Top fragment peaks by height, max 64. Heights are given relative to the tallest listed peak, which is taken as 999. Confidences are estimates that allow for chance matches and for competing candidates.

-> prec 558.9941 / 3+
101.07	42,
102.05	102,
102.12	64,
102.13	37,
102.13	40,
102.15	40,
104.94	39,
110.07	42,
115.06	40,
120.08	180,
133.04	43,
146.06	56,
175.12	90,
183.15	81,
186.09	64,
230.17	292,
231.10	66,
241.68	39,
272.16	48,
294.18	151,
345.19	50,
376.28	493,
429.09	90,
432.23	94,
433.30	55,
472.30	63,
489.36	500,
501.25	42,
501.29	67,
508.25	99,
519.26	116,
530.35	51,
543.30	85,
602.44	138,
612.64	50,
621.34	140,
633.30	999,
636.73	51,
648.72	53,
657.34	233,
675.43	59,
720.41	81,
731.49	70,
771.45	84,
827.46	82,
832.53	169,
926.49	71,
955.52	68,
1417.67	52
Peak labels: y(1) 376.28 | y(2) 489.36 | y(3) 602.44 | y(4) 731.49 | y(5) 832.53 | b(2) 432.23 | b(3) 519.26 | b(4) 633.30 | b(3)-H2O 501.25 | b(7)-H2O 926.49 | int. TE 231.10 | immonium E 102.05 | tag ion 230.17
Rank 1: (tmt)-SDSNPLTEILK(tmt)
ID confidence: almost certain
Runners-up: nothing close
Share of listed intensity explained: 55% | Cleavages seen: 8 of 10 | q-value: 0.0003 | Protein's organism: Rattus norvegicus | Precursor neutral mass: 1673.960 Da | Order not fixed by the main ion series: S1-D2, P5-L6

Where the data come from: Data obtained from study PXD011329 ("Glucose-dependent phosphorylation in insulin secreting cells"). Organism: Rattus norvegicus. Recorded for this sample: strain: INS-1E; material: cell lysate; medium: Krebs-Ringer bicarbonate HEPES buffer; multiplexed conditions: high glucose 16.7 mM and low glucose 2.5 mM at 5, 30 and 60 min. Peptides were generated by digestion with trypsin. Recorded on LTQ Orbitrap Elite.